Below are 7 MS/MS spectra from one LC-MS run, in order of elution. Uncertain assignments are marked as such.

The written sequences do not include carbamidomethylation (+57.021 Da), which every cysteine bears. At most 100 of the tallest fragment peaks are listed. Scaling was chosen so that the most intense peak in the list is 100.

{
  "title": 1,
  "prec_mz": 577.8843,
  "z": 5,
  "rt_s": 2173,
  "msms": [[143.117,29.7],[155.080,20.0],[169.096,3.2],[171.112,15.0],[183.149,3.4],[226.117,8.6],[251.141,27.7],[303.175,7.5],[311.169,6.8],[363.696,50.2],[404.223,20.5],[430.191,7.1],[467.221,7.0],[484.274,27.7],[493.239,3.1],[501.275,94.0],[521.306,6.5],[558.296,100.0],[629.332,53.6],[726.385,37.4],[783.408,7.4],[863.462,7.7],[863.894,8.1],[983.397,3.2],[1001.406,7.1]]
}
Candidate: GLTGPIGPP[Oxidation]GPAGAP[Oxidation]GDKGESGP[Oxidation]SGPAGPTGAR, long shot
Peak annotations:
303.175 → y3 +GAR
404.223 → y4 +T
501.275 → y5 +P
251.141 → y5^2+
558.296 → y6 +G
629.332 → y7 +A
726.385 → y8 +P
363.696 → y8^2+
783.408 → y9 +G
863.894 → y19^2+
171.112 → b2 +GL
863.462 → b10
311.169 → b4-18
521.306 → b6-18
143.117 → a2
155.080 → internal-GP
169.096 → internal-PA
226.117 → internal-GPA
430.191 → internal-DKGE
467.221 → internal-P[Oxidation]GPAGA
493.239 → internal-PP[Oxidation]GPAG

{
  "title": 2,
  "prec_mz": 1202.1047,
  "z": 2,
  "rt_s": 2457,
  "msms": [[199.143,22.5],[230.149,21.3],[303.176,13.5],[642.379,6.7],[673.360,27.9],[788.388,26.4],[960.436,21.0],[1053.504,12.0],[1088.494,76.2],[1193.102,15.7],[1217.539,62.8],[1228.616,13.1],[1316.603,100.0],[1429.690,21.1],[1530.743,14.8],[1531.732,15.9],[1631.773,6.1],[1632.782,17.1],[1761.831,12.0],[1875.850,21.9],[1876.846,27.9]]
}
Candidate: VVVTKDETTIVEGAGDDEQIAGR at M+1, near certain
Residues the ladder does not order: V3-K5, G13-A14, G15-D16, E18-I20, A21-R23
Peak annotations:
303.176 → y3 +AGR
673.360 → y6 +EQI
788.388 → y7 +D
960.436 → y9 +GD
1088.494 → y11 +GA
1217.539 → y12 +E
1316.603 → y13 +V
1429.690 → y14 +I
1530.743 → y15 +T
1631.773 → y16 +T
1875.850 → y18 +DE
199.143 → b2 +VV
642.379 → b6
230.149 → internal-TK
1632.782 → y16 13C
1876.846 → y18 13C

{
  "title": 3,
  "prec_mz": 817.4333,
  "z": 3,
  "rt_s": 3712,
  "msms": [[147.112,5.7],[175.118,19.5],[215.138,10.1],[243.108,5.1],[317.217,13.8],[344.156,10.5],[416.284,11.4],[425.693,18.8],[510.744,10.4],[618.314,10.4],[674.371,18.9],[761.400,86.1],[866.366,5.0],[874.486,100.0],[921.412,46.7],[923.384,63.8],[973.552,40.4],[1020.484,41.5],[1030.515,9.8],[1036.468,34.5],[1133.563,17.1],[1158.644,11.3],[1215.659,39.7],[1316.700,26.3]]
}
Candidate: KAMLQDM[Oxidation]AILTGGQVISEEVGLK at M+3, toss-up / KAM[Oxidation]LQDMAILTGGQVISEEVGLK at M+3, long shot / KAM[Oxidation]LQ[Deamidated]DMAILTGGQVISEEVGLK at M+2, long shot
Peak annotations under the best match:
147.112 → y1 +K
317.217 → y3 +GL
416.284 → y4 +V
674.371 → y6 +EE
761.400 → y7 +S
874.486 → y8 +I
973.552 → y9 +V
1158.644 → y11 +GQ
1215.659 → y12 +G
1316.700 → y13 +T
215.138 → internal-LT
243.108 → internal-GGQ
344.156 → internal-TGGQ

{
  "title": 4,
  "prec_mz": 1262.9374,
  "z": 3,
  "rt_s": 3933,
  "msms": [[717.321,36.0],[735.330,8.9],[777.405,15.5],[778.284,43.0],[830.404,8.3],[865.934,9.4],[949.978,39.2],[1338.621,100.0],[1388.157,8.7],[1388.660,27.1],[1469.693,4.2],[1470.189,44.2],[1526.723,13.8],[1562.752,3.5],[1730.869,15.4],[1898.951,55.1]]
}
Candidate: SITSM[Oxidation]QAIYVPADDYTDPAPATTFAHLDATTELSR at M+1, toss-up
Peak annotations:
777.405 → y7
1730.869 → y16
865.934 → y16^2+
1898.951 → y18 +PA
949.978 → y18^2+
1338.621 → y25^2+
1388.157 → y26^2+ +V
1469.693 → y27^2+ +Y
735.330 → b7
717.321 → b7-18
830.404 → b8-18
1388.660 → y26^2+ 13C
1470.189 → y27^2+ 13C

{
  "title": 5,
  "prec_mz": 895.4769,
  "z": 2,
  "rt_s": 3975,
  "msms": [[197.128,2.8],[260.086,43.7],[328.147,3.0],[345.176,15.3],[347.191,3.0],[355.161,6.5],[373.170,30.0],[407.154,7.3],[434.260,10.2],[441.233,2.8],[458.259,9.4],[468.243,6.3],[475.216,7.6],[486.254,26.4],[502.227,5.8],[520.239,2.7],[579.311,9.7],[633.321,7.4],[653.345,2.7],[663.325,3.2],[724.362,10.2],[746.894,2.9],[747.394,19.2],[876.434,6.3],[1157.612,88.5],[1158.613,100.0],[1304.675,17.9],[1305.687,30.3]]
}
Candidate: SGDLLFPAINVNDSVTK, very likely
Residues the ladder does not order: S1-D3, P7-I9, N10-V11, N12-D13, S14-K17
Peak annotations:
434.260 → y4
663.325 → y6 +ND
876.434 → y8 +NV
1157.612 → y11 +PAI
579.311 → y11^2+
1304.675 → y12 +F
260.086 → b3 +SGD
373.170 → b4 +L
486.254 → b5 +L
633.321 → b6 +F
355.161 → b4-18
468.243 → b5-18
345.176 → a4
458.259 → a5
1158.613 → y11 13C

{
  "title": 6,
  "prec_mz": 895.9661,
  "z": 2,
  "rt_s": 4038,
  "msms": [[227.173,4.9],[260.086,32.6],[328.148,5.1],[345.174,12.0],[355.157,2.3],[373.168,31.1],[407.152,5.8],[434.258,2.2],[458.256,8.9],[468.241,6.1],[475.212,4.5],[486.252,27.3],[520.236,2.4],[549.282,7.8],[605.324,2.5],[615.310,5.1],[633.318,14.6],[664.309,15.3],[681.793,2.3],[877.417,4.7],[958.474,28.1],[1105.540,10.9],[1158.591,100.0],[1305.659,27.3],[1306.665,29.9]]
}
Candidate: SGDLLFPAINVN[Deamidated]DSVTK, very likely
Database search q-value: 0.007 | Residues the ladder does not order: S1-D3, P7-I9, N10-V11, S14-K17
Peak annotations:
434.258 → y4
549.282 → y5 +D
664.309 → y6 +N[Deamidated]
877.417 → y8 +NV
1158.591 → y11 +PAI
1305.659 → y12 +F
260.086 → b3 +SGD
373.168 → b4 +L
486.252 → b5 +L
633.318 → b6 +F
355.157 → b4-18
468.241 → b5-18
615.310 → b6-18
345.174 → a4
458.256 → a5
605.324 → a6
227.173 → internal-LL
1306.665 → y12 13C

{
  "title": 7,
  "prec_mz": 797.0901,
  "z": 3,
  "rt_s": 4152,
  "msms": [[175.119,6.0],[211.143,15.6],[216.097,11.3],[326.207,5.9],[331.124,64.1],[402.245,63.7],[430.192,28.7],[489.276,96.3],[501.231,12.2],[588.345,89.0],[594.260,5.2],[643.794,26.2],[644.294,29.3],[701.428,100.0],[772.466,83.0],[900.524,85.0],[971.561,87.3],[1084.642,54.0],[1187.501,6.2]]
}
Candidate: TNDVAGDGTTTATVLAQALVSGGLR at M+1, very likely
Residues the ladder does not order: T1-N2, G6-V14, G22-L24
Peak annotations:
175.119 → y1 +R
402.245 → y4 +GGL
489.276 → y5 +S
588.345 → y6 +V
701.428 → y7 +L
772.466 → y8 +A
900.524 → y9 +Q
971.561 → y10 +A
1084.642 → y11 +L
216.097 → b2 +TN
331.124 → b3 +D
430.192 → b4 +V
501.231 → b5 +A

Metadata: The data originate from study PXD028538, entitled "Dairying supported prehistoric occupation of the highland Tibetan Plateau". Conditions of this sample: extract: SP3 protein extraction, tryptic peptides. Proteins were cut into peptides with trypsin. Measurements were performed with Q Exactive as the instrument.